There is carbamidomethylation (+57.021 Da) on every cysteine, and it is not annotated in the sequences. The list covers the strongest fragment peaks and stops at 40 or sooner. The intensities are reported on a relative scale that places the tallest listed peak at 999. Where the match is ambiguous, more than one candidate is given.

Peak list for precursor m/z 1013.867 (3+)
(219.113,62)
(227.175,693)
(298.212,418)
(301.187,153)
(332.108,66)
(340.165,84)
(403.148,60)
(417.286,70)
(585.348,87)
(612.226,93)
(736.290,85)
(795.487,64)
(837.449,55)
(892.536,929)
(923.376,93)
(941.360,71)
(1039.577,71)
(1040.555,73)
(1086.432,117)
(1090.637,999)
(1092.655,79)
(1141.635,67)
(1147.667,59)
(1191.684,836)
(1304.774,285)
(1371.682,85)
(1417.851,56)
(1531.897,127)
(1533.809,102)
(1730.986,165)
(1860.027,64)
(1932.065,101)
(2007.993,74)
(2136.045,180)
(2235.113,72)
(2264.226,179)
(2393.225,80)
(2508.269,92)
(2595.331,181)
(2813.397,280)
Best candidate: ILAFSDEWFAEAQNLITPTPPIRQPGK
Estimated confidence: high, 99%
Modifications: none
Share of listed intensity explained: 80%
Backbone bonds with an ion: 18 of 26
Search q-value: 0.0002
Stretches of unproven order: F9-A10, A12-Q13, P18-T19, P21-I22, R23-Q24, P25-K27
Peak identities:
(219.113,62) <int(AF)>
(227.175,693) <b2>
(298.212,418) <b3>
(301.187,153) <y3>
(332.108,66) <int(SDE)>
(340.165,84) <unassigned>
(403.148,60) <unassigned>
(417.286,70) <unassigned>
(585.348,87) <y5>
(612.226,93) <unassigned>
(736.290,85) <unassigned>
(795.487,64) <y7>
(837.449,55) <unassigned>
(892.536,929) <y8>
(923.376,93) <unassigned>
(941.360,71) <unassigned>
(1039.577,71) <y19 2+>
(1040.555,73) <unassigned>
(1086.432,117) <unassigned>
(1090.637,999) <y10>
(1092.655,79) <unassigned>
(1141.635,67) <unassigned>
(1147.667,59) <unassigned>
(1191.684,836) <y11>
(1304.774,285) <y12>
(1371.682,85) <y24 2+>
(1417.851,56) <y13>
(1531.897,127) <y14>
(1533.809,102) <unassigned>
(1730.986,165) <y16>
(1860.027,64) <y17>
(1932.065,101) <unassigned>
(2007.993,74) <unassigned>
(2136.045,180) <unassigned>
(2235.113,72) <unassigned>
(2264.226,179) <y20>
(2393.225,80) <y21>
(2508.269,92) <y22>
(2595.331,181) <y23>
(2813.397,280) <y25>

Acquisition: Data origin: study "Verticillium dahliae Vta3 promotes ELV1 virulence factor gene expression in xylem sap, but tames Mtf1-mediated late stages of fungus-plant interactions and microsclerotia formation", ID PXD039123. Material from Verticillium dahliae JR2 was analysed. Conditions of this sample: strain: JR2; material: mycelium; medium: potato dextrose medium; time: 5 days growth; extract: GFP-Trap pull-down eluate. Protease used: trypsin. MS used: Q Exactive HF. Peaks come from MaxQuant's processed lists, in which most multiply charged fragments are given as 1+.